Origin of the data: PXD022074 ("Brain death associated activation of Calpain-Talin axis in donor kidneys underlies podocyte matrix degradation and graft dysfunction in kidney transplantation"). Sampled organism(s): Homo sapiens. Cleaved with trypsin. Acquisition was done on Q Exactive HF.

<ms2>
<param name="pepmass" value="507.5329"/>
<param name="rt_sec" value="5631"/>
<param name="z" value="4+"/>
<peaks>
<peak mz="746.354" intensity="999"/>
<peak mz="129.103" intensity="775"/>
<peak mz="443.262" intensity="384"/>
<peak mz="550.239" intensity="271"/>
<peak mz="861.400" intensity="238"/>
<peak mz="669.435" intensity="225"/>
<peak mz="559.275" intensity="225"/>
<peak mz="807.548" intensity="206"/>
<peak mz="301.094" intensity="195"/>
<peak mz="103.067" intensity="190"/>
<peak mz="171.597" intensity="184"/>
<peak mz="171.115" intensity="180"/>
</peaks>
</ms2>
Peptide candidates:
1. AGIKVTVAGLAGKDPVQC[Carbamidomethyl]SR 0.90
Modifications: carbamidomethylation on C18
Calculated monoisotopic mass: 2026.0993 Da
Precursor mass error: +1.6 ppm
Bonds covered: 5 of 19
Source protein: Parkinson disease protein 7 (PARK7, Q99497)
Observed mass: 2026.102 Da
Order not shown by the fragments: A1-V7, A8-L10, A11-K13, P15-V16, Q17-R20
Peak assignments: int(GI) at 171.115, y4 at 550.239, y10++ at 559.275, b7 at 669.435, y6 at 746.354, y7 at 861.400